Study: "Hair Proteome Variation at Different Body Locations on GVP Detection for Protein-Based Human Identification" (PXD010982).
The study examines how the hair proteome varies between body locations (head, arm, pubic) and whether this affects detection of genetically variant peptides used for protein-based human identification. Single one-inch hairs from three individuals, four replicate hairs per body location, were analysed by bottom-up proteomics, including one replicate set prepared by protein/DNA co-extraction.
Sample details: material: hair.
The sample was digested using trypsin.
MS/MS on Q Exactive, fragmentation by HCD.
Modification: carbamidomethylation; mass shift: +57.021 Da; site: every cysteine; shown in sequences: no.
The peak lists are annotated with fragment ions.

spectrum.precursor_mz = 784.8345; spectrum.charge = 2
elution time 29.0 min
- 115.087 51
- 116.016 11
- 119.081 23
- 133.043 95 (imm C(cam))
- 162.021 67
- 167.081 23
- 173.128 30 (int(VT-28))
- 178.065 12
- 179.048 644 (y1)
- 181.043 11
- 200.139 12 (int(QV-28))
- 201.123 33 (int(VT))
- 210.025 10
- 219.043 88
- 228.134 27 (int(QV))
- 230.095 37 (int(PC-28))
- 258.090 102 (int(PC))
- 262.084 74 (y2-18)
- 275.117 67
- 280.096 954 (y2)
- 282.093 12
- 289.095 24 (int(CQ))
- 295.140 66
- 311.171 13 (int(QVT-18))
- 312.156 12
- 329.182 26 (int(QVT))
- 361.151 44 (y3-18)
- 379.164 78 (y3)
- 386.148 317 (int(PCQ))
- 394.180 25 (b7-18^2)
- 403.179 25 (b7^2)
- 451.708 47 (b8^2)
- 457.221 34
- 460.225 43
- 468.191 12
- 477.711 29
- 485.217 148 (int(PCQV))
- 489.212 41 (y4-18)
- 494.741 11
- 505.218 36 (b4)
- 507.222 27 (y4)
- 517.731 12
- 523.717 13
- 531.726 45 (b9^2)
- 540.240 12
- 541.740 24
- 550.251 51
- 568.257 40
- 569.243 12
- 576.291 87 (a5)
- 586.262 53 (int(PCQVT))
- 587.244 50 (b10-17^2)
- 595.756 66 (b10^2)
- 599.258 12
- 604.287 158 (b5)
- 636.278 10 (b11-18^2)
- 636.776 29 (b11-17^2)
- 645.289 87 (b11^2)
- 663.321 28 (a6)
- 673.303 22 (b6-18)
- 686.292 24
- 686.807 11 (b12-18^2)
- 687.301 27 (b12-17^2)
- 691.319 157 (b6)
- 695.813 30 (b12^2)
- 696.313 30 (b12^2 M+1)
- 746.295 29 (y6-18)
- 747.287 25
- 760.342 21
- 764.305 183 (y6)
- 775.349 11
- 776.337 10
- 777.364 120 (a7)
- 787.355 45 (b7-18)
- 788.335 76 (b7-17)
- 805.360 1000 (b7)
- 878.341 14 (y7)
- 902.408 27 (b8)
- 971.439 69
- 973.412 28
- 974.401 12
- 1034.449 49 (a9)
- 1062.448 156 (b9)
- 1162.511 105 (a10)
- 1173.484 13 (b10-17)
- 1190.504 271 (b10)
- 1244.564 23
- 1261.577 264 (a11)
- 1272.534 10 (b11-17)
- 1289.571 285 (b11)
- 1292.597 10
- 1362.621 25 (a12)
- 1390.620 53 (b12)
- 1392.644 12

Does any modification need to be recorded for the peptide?
No, none to report.

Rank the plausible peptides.
RTSCVSNPCQVTC, 0.99